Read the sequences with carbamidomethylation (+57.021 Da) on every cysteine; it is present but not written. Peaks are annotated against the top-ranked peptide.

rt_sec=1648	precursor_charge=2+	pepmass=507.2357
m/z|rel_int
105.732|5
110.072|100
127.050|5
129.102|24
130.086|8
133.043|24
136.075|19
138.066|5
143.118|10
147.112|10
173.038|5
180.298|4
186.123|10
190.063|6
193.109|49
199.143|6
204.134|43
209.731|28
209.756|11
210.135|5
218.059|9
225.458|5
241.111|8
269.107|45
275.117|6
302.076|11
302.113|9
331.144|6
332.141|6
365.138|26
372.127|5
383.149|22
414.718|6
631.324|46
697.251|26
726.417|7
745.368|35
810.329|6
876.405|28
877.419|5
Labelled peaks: 147.112 (y1+ +K), 204.134 (y2+ +G), 631.324 (y6+), 745.368 (y7+ +N), 876.405 (y8+ +M), 269.107 (b2+ +HM), 383.149 (b3+ +N), 697.251 (b6+ +PCG), 129.102 (y1-H2O+), 130.086 (y1-NH3+), 186.123 (y2-H2O+), 365.138 (b3-H2O+), 241.111 (a2+), 190.063 (int(CG-CO)), 218.059 (int(CG)), 331.144 (int(CGI)), 110.072 (Imm-H), 133.043 (Imm-C(cam))
Proposed sequence: HMNPCGIGK
Assignment confidence: 0.99
Formula: C41H68N14O12S2
Precursor error: -1.4 ppm
Bonds covered: 6 of 8
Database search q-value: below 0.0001
Protein: Bifunctional purine biosynthesis protein PurH (purH, A0A3Q8CX91)
Protein positions: 273-281
Species: Liquorilactobacillus hordei
Stretches of unproven order: P4-G6

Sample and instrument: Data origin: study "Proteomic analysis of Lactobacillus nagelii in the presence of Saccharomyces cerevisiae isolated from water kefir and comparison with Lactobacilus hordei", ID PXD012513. Recorded for this sample: organism: Liquorilactobacillus hordei; strain: TMW 1.1822; material: whole culture cells; treatment: none (single culture); time: 10 hour; medium: water kefir medium. The proteins were cleaved with trypsin. MS instrument: Q Exactive HF | fragmentation: HCD.